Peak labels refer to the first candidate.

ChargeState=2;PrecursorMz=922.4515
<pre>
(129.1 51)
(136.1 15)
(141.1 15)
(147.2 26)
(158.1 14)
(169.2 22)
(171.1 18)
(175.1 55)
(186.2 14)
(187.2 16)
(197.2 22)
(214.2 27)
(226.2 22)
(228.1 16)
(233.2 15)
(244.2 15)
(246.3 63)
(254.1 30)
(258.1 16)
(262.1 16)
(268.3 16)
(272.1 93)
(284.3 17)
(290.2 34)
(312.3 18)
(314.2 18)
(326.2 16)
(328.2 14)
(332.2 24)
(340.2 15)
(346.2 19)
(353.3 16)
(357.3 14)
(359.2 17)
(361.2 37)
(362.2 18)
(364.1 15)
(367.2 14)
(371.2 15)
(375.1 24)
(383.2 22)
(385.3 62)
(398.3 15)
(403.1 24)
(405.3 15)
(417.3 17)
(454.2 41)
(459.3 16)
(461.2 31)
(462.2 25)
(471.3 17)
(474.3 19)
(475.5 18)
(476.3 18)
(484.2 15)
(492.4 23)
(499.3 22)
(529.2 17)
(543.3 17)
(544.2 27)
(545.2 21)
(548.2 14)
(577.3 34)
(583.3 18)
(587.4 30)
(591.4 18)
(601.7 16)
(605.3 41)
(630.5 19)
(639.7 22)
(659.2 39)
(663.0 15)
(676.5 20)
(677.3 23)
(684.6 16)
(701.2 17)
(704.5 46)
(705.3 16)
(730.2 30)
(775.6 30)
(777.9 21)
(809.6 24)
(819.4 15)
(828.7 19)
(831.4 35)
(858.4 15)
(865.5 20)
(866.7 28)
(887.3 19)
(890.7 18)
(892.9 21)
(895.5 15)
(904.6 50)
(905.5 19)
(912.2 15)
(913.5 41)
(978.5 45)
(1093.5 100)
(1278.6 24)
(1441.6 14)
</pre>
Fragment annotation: Imm-Y 136.1, y1-17 158.1, b2-18 171.1, y1 175.1, a3 262.1, b3-18 272.1, b3 290.2, y2 312.3, a4 375.1, y3 383.2, b4 403.1, y4 454.2, b5-18 548.2, y5 583.3, y6 730.2, y12^2 777.9, y7 831.4, p-18^2 913.5, y8 978.5, y9 1093.5, y10 1278.6, y11 1441.6
Possible peptides: {"STTLYK[+57.0215]DFTFEAAHR": 0.90}
Mods: carbamidomethylation on K6 | Molecular formula: C83H122N22O26 | Theoretical neutral mass: 1842.8901 Da | Error: -0.9 ppm | Explained intensity: 29% | Precursor neutral mass: 1842.888 Da | Residues whose order the peaks leave open: S1-T3

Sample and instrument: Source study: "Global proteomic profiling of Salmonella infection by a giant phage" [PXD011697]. Sample conditions: organism: Salmonella enterica serovar Typhimurium; material: cells; medium: M9CA medium with glucose. Protease: trypsin. Spectrometer: Orbitrap Fusion Lumos. Fragment tolerance: 0.5 m/z.